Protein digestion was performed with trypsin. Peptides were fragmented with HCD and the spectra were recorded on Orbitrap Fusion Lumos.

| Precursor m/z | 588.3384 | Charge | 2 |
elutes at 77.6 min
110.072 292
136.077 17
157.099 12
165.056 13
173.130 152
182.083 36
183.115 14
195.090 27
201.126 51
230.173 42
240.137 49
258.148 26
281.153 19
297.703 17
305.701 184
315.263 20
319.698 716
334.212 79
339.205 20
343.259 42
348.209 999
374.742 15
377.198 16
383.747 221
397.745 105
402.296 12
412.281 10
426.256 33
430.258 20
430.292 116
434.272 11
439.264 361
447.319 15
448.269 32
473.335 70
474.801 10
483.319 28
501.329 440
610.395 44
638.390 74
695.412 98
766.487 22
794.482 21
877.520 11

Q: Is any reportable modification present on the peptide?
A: Yes, this peptide carries a TMT 6/10/11-plex tag on the N-terminus.

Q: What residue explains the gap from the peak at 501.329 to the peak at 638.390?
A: The two peaks differ by 137.061; this matches histidine (H), residue mass 137.059.

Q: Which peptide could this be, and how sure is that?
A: (tmt)-LSAHGVTVY
Certainty: high

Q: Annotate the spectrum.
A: b5^2+ = 348.21 | b4^2+ = 319.70 | b3 = 501.33 | b7-H2O^2+ = 439.26 | imm. H = 110.07 | int(VT-CO) = 173.13 | b2 = 430.29 | b6^2+ = 397.75 | b5 = 695.41 | b4 = 638.39 | a3 = 473.34 | int(VT) = 201.13 | int(GVT-H2O) = 240.14 | a4 = 610.40 | b1 = 343.26 | whole tag = 230.17 | y1 = 182.08 | b7^2+ = 448.27 | b3-H2O = 483.32 | int(HG) = 195.09 | int(GVT) = 258.15 | a6 = 766.49 | b6 = 794.48 | b5-H2O^2+ = 339.21 | a1 = 315.26 | y2 = 281.15 | imm. Y = 136.08 | int(VT-H2O) = 183.12 | int(GV) = 157.10 | a2 = 402.30 | b7-H2O = 877.52 | b2-H2O = 412.28

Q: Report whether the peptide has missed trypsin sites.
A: Count: 0.

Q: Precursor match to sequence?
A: +6.2 ppm, based on a calculated m/z of 588.3347.

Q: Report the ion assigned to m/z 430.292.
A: The peak at m/z 430.292 belongs to b2, i.e. the first 2 residues (LS), charge 1+.